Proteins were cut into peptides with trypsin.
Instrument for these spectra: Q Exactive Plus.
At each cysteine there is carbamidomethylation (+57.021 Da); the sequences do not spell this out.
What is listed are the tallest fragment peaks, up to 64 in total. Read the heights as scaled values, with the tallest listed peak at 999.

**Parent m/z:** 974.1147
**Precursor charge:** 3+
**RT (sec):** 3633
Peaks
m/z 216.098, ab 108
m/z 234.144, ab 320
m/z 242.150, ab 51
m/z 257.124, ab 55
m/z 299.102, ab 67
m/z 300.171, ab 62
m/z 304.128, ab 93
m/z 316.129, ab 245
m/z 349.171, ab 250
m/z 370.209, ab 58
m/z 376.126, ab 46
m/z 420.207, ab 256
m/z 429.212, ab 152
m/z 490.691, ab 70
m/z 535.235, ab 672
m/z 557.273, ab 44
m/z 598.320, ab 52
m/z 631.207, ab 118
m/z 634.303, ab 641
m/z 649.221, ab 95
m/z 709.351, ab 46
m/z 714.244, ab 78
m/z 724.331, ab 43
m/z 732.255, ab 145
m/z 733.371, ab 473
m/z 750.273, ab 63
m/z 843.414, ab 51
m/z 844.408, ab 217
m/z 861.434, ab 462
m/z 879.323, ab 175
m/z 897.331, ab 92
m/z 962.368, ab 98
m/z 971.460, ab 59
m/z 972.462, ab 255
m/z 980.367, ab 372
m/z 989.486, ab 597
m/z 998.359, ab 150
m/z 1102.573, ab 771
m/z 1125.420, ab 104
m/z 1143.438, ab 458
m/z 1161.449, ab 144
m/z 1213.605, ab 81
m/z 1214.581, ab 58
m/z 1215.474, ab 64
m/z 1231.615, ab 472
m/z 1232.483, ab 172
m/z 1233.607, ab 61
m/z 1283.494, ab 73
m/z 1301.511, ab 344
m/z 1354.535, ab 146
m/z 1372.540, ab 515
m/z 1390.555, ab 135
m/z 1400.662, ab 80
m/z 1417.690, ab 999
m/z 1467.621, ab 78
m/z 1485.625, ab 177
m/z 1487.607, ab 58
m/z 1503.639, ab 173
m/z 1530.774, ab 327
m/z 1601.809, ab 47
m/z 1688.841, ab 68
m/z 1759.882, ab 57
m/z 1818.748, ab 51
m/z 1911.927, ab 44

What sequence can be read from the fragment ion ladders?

Neutral mass 2919.322 Da (precursor m/z 974.1147, 3+).

For the y series, read from the C-terminus and start from water plus a proton (19.018):
y2 234.144: +215.126 = a gap (could be K + S, in either order)
y3 349.171: +115.027 = D
y4 420.207: +71.036 = A
y5 535.235: +115.028 = D
y6 634.303: +99.068 = V
y7 733.371: +99.068 = V
y8 861.434: +128.063 = Q
y9 989.486: +128.052 = Q
y10 1102.573: +113.087 = L/I
y11 1231.615: +129.042 = E
y12 1417.690: +186.075 = W
y13 1530.774: +113.084 = L/I
y14 1601.809: +71.035 = A
y15 1688.841: +87.032 = S
y16 1759.882: +71.041 = A
Last y -> MH+ (whole peptide): 1160.45 = a gap, not read here

Stepping through the b ions from the N-terminus, beginning from a proton (1.007):
b2 216.098: +215.091 = a gap (could be N + T, or Q + S, in either order)
b3 376.126: +160.028 = C(+57.02)
b 649.221: +273.095 = a gap (could be C(+57.02) + L/I, or S + W, in either order)
b 750.273: +101.052 = T
b 897.331: +147.058 = F
b 1161.449: +264.118 = a gap (could be T + Y, in either order)
b 1232.483: +71.034 = A
b 1390.555: +158.072 = a gap (could be A + S, or G + T, in either order)
b 1503.639: +113.084 = L/I
b 1818.748: +315.109 = a gap (could be E + W, in either order)

These steps get as far as {215.091}C{273.095}TF{264.118}ASALWELQQVVDAD{215.126}, leaving the gaps open. Leu and Ile weigh the same, so both are written L.

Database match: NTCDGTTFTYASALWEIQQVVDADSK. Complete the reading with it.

Gap 215.091 -> NT (215.091)
Gap 273.095 -> DGT (273.096)
Gap 264.118 -> TY (264.111)
Gap 215.126 -> SK (215.127)
The peptide's calculated mass is 2919.323 Da.

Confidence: high, 95%
Interpreted peaks: y12 1417.69; y10 1102.57; y5 535.24; y6 634.30; y9 989.49; b13-H2O 1372.54; y7 733.37; y11 1231.62; y8 861.43; b10-H2O 1143.44; b9-H2O 980.37; b12-H2O 1301.51; y13 1530.77; y2 234.14; y4 420.21; y9-NH3 972.46; y3 349.17; int(WE) 316.13; y8-NH3 844.41; b14-H2O 1485.63; b8-H2O 879.32; b14 1503.64; b11 1232.48; int(LWE) 429.21; b7-H2O 732.26; b10 1161.45; b13 1390.56; b6-H2O 631.21; b2 216.10; b6 649.22; b8 897.33; y11-H2O 1213.61; y12-NH3 1400.66; y15 1688.84; b7 750.27; int(LW) 300.17; int(IQQ) 370.21; y11-NH3 1214.58; y16 1759.88; int(QQ) 257.12; y8-H2O 843.41; int(IQ) 242.15; b16 1818.75; y14 1601.81; b3 376.13; y12^2 709.35; int(WEIQ) 557.27